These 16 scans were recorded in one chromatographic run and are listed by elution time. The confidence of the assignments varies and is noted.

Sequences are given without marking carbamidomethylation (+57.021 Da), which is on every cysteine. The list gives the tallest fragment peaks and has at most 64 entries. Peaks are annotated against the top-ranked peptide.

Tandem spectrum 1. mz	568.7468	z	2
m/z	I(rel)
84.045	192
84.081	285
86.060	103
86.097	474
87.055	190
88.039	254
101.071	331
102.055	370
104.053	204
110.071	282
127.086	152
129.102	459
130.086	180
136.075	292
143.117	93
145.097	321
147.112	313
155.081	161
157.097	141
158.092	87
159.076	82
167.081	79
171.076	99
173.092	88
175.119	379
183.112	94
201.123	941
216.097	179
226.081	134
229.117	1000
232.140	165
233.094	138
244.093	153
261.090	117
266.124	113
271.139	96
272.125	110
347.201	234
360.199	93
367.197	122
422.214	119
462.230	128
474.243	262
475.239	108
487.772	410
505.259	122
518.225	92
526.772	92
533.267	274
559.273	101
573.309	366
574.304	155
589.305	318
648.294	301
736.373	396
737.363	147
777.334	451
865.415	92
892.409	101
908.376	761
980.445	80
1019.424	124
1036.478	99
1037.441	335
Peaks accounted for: no assignments
Likeliest peptide: no reliable match

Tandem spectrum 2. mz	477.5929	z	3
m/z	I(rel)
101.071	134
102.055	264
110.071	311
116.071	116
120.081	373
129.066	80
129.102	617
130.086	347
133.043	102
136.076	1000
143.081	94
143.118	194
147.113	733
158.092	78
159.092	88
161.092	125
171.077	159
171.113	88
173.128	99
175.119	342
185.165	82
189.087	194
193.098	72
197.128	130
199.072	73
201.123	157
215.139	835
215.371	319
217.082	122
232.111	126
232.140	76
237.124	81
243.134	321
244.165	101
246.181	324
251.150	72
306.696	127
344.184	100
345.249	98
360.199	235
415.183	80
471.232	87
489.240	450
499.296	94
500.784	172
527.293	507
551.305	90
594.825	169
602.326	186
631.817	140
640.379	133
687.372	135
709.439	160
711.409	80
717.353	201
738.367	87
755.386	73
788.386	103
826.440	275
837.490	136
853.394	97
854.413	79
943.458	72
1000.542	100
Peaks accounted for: 175.119: y1 +R, 232.140: y2 +G, 360.199: y3 +Q, 489.240: y4 +E, 602.326: y5 +I, 717.353: y6 +D, 788.386: y7 +A, 527.293: b4, 640.379: b5 +I, 711.409: b6 +A, 826.440: b7 +D, 158.092: y1-NH3, 471.232: y4-H2O, 499.296: a4, 101.071: immonium Q, 102.055: immonium E
Likeliest peptide: IRQEIADIEQGR as its M+3 isotope
Conf.: good, 90%
Alternatives: none found

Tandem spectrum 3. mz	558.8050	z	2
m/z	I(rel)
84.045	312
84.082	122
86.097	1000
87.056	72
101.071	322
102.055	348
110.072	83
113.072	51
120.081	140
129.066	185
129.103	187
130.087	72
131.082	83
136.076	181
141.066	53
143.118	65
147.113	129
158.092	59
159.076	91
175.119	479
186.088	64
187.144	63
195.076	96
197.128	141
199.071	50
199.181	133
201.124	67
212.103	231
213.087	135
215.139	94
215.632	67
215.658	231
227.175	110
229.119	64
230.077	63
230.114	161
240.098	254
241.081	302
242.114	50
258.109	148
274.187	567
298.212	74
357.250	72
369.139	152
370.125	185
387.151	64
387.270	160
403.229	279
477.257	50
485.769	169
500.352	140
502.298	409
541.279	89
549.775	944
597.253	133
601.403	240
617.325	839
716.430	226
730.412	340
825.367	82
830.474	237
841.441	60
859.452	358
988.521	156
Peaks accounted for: no assignments
Likeliest peptide: unassigned

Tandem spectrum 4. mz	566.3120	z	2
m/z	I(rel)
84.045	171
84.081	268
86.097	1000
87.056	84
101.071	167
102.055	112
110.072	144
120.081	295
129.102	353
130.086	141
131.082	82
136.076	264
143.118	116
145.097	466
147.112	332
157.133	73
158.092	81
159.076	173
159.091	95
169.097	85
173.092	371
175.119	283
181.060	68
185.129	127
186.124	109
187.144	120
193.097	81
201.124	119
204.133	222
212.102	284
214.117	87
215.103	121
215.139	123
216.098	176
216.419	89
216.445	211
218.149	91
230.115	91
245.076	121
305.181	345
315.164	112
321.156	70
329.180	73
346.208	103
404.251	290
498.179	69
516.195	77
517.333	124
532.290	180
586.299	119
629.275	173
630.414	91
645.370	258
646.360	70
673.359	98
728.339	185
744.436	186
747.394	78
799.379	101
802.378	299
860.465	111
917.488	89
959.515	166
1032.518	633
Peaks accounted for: 147.112: y1 +K, 204.133: y2 +G, 305.181: y3 +T, 404.251: y4 +V, 517.333: y5 +I, 630.414: y6 +L, 860.465: y8 +DD, 917.488: y9 +G, 1032.518: y10 +N(+0.98), 215.103: b2 +VN(+0.98), 728.339: b7, 129.102: y1-H2O, 130.086: y1-NH3, 186.124: y2-H2O, 84.081: immonium K-NH3, 86.097: immonium L/I
Likeliest peptide: VN(+0.98)GDDLIVTGK
Conf.: tentative, 50%
Alternatives: VNGDDLIVTGK as its M+1 isotope (speculative, 35%)
Deamidation and a 13C precursor both add about 1 Da.

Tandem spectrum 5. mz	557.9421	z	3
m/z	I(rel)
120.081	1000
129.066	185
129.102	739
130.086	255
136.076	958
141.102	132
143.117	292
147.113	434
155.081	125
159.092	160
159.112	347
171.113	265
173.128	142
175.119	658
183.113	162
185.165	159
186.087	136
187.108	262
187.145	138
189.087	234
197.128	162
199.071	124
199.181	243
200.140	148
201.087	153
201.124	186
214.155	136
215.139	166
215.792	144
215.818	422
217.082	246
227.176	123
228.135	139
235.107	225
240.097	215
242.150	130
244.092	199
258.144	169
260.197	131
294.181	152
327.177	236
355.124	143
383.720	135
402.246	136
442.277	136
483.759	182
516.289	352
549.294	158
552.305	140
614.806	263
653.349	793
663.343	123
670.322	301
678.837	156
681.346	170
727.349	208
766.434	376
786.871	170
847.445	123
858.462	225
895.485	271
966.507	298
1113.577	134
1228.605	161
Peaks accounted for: no assignments
Likeliest peptide: no reliable match

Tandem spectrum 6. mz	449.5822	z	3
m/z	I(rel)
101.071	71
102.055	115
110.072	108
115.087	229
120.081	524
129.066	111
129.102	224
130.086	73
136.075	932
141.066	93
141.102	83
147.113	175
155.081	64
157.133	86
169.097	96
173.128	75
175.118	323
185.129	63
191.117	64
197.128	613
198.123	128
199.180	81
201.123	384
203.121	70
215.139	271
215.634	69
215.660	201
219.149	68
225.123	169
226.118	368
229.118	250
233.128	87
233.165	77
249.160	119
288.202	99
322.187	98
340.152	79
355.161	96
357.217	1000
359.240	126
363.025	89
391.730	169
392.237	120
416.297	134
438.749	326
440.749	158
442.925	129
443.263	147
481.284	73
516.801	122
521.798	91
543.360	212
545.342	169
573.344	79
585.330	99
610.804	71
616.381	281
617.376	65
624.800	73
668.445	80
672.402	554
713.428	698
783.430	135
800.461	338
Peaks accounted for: 147.113: y1 +K, 416.297: y3 +LR, 616.381: y5 +E(+14.02)G, 713.428: y6 +P, 357.217: y6 2+, 438.749: y7 2+ +Y, 129.102: y1-H2O, 130.086: y1-NH3, 225.123: b2-H2O, 340.152: b3-H2O, 102.055: a1, 215.139: a2, 136.075: immonium Y
Likeliest peptide: ELDLYPE(+14.02)GLRK
Conf.: fair, 70%
Alternatives: ELDLYPEGLR(+14.02)K (speculative, 15%)
The fragments leave the site open.

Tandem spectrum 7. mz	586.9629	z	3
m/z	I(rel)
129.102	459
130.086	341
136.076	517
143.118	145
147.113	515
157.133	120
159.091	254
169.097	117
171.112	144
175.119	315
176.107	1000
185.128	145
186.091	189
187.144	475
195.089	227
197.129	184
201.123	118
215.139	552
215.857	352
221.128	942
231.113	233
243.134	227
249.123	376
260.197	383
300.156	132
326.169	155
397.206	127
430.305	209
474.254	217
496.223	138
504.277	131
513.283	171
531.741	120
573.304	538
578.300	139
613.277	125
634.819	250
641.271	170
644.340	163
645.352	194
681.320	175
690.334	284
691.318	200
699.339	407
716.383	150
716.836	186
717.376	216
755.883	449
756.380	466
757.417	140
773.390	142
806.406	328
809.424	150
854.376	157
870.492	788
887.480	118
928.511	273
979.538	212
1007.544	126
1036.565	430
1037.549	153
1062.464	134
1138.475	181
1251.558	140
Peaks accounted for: 147.113: y1 +K, 260.197: y2 +L, 187.144: y3 2+ +I, 430.305: y4 +G, 870.492: y8, 1007.544: y9 +H, 504.277: y9 2+, 634.819: y11 2+ +CT, 129.102: y1-H2O, 130.086: y1-NH3
Likeliest peptide: FNIDCTHPVEDGILK as its M+1 isotope
Conf.: good, 85%
Alternatives: FN(+0.98)IDCTHPVEDGILK (speculative, 5%)
Deamidation and a 13C precursor both add about 1 Da.

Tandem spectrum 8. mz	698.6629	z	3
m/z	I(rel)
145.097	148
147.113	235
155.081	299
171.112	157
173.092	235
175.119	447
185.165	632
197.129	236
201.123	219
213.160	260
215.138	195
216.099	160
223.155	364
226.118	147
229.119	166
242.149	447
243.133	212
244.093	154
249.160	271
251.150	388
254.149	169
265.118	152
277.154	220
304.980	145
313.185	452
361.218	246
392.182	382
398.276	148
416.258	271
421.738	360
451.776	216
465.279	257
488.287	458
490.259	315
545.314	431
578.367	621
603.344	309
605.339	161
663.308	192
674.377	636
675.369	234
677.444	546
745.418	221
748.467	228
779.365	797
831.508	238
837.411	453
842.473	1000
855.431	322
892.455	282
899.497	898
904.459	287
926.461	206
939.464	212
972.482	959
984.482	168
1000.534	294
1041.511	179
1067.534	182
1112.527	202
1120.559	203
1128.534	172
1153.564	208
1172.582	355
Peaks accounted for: 147.113: y1 +K, 488.287: y4 +PPF, 837.411: y7 +YEG, 984.482: y8 +F, 1041.511: y9 +G, 1128.534: y10 +S, 213.160: b2 +VI, 277.154: y2-NH3, 185.165: a2
Likeliest peptide: VITASEDYSSGFYEGPPFK
Conf.: good, 90%
Alternatives: none found
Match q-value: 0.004

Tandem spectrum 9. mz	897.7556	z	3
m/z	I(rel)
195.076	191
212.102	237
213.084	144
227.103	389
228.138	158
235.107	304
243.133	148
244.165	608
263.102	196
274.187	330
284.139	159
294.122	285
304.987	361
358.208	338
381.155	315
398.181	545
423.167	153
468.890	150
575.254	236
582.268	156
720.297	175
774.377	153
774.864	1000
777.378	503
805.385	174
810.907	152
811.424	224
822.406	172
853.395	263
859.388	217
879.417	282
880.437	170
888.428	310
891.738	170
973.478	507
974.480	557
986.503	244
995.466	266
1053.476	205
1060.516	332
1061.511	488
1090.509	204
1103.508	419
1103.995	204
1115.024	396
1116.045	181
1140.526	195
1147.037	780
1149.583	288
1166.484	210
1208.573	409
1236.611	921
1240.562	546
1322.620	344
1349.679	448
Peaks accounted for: 244.165: y2 +PK, 358.208: y3 +N, 986.503: y9, 1149.583: y10 +Y, 1236.611: y11 +S, 1349.679: y12 +I, 995.466: y17 2+, 1103.508: y19 2+ +TD, 1147.037: y20 2+ +S, 212.102: b2 +NP, 398.181: b3 +W, 195.076: b2-NH3, 381.155: b3-NH3, 891.738: parent-NH3 3+
Likeliest peptide: NPWSTDENLM(+15.99)HISYESGILENPK as its M+1 isotope
Conf.: fair, 80%
Alternatives: NPWSTDENLMH(+15.99)ISYESGILENPK as its M+1 isotope (speculative, 5%)
The fragments leave the site open.

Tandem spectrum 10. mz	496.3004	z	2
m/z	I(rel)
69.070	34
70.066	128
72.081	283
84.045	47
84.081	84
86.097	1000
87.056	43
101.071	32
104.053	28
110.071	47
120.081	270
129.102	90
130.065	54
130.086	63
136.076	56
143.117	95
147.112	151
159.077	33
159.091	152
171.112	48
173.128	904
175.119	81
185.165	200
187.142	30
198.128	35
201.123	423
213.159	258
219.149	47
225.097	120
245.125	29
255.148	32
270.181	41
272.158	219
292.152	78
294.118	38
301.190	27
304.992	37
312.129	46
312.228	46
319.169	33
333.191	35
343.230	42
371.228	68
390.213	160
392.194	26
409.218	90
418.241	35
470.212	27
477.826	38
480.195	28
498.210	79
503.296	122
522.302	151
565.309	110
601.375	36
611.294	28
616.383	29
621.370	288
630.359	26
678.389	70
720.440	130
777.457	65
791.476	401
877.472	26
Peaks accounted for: 175.119: y1 +R, 409.218: y3 +FS, 522.302: y4 +L, 621.370: y5 +V, 720.440: y6 +V, 791.476: y7 +A, 201.123: b2 +SI, 272.158: b3 +A, 371.228: b4 +V, 245.125: y2-NH3, 392.194: y3-NH3, 173.128: a2, 143.117: int. AV-CO, 171.112: int. AV, 185.165: int. VL-CO, 213.159: int. VL, 270.181: int. AVV, 312.228: int. VVL, 72.081: immonium V, 86.097: immonium L/I, 120.081: immonium F
Likeliest peptide: SIAVVLFSR
Conf.: firm, 99%
Alternatives: none found
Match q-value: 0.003

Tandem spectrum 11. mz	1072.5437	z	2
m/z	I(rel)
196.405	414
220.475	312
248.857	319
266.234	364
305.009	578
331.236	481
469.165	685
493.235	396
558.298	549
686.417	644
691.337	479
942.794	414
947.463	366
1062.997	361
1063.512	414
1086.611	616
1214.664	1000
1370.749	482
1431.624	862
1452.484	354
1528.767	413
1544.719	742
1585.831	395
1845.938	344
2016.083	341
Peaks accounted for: 331.236: y3 +LAK, 686.417: y6 +NQL, 1086.611: y10, 1214.664: y11 +Q, 1370.749: y13 +GV, 1585.831: y16 +GGT, 1063.512: parent-NH3 2+
Likeliest peptide: YSYGSGGTGVQDSVVNQLLAK as its M+1 isotope
Conf.: good, 90%
Alternatives: none found

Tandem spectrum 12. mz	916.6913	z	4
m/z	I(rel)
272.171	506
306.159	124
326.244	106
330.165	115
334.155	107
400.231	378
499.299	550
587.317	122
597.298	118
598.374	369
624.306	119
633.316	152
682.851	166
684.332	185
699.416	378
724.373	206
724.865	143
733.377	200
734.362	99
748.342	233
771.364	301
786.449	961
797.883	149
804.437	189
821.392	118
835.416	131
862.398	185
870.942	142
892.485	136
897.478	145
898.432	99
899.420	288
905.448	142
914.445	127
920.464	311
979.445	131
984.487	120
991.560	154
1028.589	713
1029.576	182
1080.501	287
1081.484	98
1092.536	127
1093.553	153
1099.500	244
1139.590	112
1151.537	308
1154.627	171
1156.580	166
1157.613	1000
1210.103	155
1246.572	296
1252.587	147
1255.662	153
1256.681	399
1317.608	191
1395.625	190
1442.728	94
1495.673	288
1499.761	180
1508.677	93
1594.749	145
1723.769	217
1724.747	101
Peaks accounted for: 597.298: y5, 684.332: y6 +S, 771.364: y7 +S, 899.420: y8 +Q, 1099.500: y10 +GE(+14.02), 1246.572: y11 +F, 1317.608: y12 +A, 1723.769: y15 +DQY, 1093.553: b10, 633.316: b12 2+ +TA, 682.851: b13 2+ +V, 733.377: b14 2+ +T, 835.416: b16 2+ +FG, 870.942: b17 2+ +A, 914.445: b18 2+ +S, 1092.536: b21 2+ +IDQ, 334.155: y6-NH3 2+, 1081.484: y10-H2O, 624.306: b12-H2O 2+, 724.373: b14-H2O 2+, 905.448: b18-H2O 2+, 330.165: int. LDT
Likeliest peptide: FLDTHGSHVVTAVTFGASIDQYAFGE(+14.02)QSSSYTAR
Conf.: tentative, 40%
Alternatives: none of these (tentative, 60%)

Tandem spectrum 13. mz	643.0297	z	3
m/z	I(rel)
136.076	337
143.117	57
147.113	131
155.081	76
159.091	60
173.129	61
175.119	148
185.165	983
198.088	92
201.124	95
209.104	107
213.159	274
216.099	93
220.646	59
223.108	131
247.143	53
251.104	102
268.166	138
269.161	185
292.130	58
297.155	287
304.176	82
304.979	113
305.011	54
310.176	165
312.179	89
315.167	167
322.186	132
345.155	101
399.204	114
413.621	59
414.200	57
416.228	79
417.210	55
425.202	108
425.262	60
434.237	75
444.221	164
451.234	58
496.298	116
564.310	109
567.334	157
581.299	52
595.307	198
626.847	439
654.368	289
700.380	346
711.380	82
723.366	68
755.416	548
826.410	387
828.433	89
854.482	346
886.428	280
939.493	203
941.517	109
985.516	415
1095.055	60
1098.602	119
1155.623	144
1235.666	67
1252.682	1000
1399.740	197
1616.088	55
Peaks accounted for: 175.119: y1 +R, 312.179: y2 +H, 425.262: y3 +L, 496.298: y4 +A, 567.334: y5 +A, 654.368: y6 +S, 755.416: y7 +T, 854.482: y8 +V, 985.516: y9 +M, 1098.602: y10 +L, 1155.623: y11 +G, 1252.682: y12 +P, 626.847: y12 2+, 1399.740: y13 +F, 700.380: y13 2+, 213.159: b2 +IV, 1235.666: y12-NH3, 185.165: a2, 155.081: int. PG, 173.129: int. TV-CO, 198.088: int. GGT-H2O, 201.124: int. TV, 216.099: int. GGT, 247.143: int. VF, 268.166: int. PGL, 315.167: int. VGGT, 322.186: int. ALH, 399.204: int. PGLM
Likeliest peptide: IVGGTVFPGLMVTSAALHR as its M+1 isotope
Conf.: firm, 99%
Alternatives: none found

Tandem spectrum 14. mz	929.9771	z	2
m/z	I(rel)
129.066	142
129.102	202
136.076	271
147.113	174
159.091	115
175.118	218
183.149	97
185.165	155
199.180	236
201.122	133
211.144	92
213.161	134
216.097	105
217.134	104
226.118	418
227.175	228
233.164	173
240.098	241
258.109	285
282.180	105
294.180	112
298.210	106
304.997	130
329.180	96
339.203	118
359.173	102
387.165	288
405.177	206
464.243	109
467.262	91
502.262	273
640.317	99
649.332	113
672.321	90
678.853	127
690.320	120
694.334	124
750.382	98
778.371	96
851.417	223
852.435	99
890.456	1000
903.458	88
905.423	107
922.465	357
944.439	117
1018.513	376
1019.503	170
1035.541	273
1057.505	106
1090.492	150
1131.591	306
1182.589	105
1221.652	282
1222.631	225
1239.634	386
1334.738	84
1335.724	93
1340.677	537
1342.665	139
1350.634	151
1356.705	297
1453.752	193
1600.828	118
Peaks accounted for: 175.118: y1 +R, 502.262: y4 +PTE, 649.332: y5 +F, 750.382: y6 +T, 851.417: y7 +T, 922.465: y8 +A, 1035.541: y9 +L, 1239.634: y11 +GF, 1340.677: y12 +T, 1600.828: y14 +FI, 258.109: b2 +EQ, 405.177: b3 +F, 1356.705: b12, 1453.752: b13 +P, 905.423: y8-NH3, 1018.513: y9-NH3, 1222.631: y11-NH3, 240.098: b2-H2O, 387.165: b3-H2O
Likeliest peptide: EQFITGFLATTFPTER as its M+1 isotope
Conf.: firm, 99%
Alternatives: none found

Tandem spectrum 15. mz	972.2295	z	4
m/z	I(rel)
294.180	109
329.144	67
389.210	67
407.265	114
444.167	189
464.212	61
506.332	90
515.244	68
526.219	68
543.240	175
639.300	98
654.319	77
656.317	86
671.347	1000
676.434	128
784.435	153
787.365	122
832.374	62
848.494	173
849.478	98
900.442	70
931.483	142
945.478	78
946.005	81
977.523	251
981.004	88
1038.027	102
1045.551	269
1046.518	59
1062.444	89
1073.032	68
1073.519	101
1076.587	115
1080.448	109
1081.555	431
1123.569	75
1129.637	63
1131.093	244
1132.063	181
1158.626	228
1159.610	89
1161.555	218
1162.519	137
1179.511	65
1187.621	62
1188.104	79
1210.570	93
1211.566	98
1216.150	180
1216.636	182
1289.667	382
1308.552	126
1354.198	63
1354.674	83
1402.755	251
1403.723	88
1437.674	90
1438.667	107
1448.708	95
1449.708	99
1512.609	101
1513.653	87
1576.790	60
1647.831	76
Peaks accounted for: 294.180: y2 +FK, 407.265: y3 +L, 506.332: y4 +V, 945.478: y17 2+, 981.004: y18 2+ +A, 1038.027: y19 2+ +N, 1081.555: y20 2+ +S, 1131.093: y21 2+ +V, 1187.621: y22 2+ +I, 1216.150: y23 2+ +G, 1289.667: y24 2+ +F, 1354.198: y25 2+ +E, 1403.723: y26 2+ +V, 1080.448: b11, 1179.511: b12 +V, 1308.552: b13 +E, 1073.032: y20-NH3 2+, 832.374: b9-H2O, 1062.444: b11-H2O
Likeliest peptide: AYTSAADGIDDVEFGIVSNADIAKENEVEGN(+0.98)AIVLFK
Conf.: tentative, 40%
Alternatives: AYTSAADGIDDVEFGIVSNADIAKEN(+0.98)EVEGNAIVLFK (speculative, 35%); AYTSAADGIDDVEFGIVSN(+0.98)ADIAKENEVEGNAIVLFK (speculative, 5%); none of these (speculative, 20%)
The fragments leave the site open.

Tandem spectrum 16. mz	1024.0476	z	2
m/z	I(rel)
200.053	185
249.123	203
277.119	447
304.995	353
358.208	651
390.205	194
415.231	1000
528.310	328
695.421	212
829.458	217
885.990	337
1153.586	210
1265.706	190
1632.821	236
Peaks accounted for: 358.208: y4, 415.231: y5 +G, 528.310: y6 +L, 829.458: y15 2+, 885.990: y16 2+ +I, 277.119: b2 +FE, 390.205: b3 +I, 249.123: a2
Likeliest peptide: FEIFNMFHNILLLGPGGK
Conf.: good, 90%
Alternatives: none found
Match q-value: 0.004

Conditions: The enzyme used for digestion was trypsin. Instrument: Q Exactive HF-X; fragmentation: HCD.